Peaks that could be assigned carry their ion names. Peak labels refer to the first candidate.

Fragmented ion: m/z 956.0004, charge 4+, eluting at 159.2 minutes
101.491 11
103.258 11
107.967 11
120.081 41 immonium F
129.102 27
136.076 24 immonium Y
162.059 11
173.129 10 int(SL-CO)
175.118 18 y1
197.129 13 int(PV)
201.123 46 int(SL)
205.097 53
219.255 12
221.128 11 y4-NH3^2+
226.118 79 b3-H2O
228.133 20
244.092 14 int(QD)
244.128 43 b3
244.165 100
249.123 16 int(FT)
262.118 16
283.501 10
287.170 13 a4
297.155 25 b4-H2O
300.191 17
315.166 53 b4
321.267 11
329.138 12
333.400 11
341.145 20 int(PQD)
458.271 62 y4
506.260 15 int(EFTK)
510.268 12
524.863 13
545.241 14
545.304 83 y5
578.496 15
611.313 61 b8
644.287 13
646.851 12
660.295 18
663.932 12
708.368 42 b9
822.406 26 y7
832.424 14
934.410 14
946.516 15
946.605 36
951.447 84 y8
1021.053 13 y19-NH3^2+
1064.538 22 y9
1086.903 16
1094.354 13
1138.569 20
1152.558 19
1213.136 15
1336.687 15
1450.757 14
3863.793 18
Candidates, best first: {"ATAAPAGAPPQPQDLEFTKLPN(+0.98)GLVIASLENYSPVSR": "possible, 60%", "ATAAPAGAPPQPQDLEFTKLPNGLVIASLENYSPVSR picked at isotope +1": "unlikely, 10%", "ATAAPAGAPPQPQ(+0.98)DLEFTKLPNGLVIASLENYSPVSR": "unlikely, 10%", "ATAAPAGAPPQ(+0.98)PQDLEFTKLPNGLVIASLENYSPVSR": "unlikely, 10%"}
Protein match: Cytochrome b-c1 complex subunit 2, mitochondrial (UQCRC2, P22695)
Neutral mass: 3819.972 Da

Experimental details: Organism of origin: Homo sapiens. Recorded for this sample: method: strong cation exchange fractionation; extract: strong cation exchange peptide fraction; fraction: SCX fraction 4. Proteolytic enzyme: trypsin. Spectra were acquired by HCD fragmentation.